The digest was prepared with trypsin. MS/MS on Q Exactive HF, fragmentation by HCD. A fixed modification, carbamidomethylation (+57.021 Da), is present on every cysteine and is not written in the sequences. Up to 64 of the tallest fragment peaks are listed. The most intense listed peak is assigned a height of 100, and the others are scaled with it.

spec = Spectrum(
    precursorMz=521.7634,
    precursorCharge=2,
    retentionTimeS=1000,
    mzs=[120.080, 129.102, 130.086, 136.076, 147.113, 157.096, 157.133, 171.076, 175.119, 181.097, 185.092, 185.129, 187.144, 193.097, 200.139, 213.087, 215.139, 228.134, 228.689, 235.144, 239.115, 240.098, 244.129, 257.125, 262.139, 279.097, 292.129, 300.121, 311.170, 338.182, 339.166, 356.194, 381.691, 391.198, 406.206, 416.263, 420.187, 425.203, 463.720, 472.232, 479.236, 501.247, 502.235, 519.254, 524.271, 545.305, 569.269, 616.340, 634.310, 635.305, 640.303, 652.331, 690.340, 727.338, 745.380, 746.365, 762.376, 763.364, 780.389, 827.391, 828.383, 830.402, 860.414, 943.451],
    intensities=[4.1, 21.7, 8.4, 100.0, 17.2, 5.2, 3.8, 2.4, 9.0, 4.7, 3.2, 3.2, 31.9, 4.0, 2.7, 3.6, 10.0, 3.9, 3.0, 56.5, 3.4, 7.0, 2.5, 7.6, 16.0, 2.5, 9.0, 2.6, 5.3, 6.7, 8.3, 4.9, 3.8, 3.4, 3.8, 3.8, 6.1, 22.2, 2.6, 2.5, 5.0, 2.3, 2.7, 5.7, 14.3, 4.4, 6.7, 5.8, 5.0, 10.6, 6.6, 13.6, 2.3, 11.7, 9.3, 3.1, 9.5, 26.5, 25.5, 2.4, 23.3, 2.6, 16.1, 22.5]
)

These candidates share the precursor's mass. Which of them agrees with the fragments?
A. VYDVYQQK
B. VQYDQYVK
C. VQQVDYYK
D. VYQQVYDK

D fits best. Count the b and y ions that match: 5 for A, 6 for B, 5 for C and 10 for D.

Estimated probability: 99%
Ion assignments:
136.08 → imm(Y)
235.14 → a2
780.39 → y6
943.45 → y7
425.20 → y3
129.10 → y1-H2O
147.11 → y1
262.14 → y2
524.27 → y4
652.33 → y5
635.31 → y5-NH3
762.38 → y6-H2O
292.13 → int YQ
130.09 → y1-NH3
257.13 → int QQ
420.19 → int YQQ
519.25 → b4
356.19 → int QQV
228.13 → int QV
381.69 → y6-H2O++
391.20 → b3
200.14 → int QV-CO
463.72 → y7-NH3++
279.10 → int YD
244.13 → y2-H2O
472.23 → y7++
501.25 → b4-H2O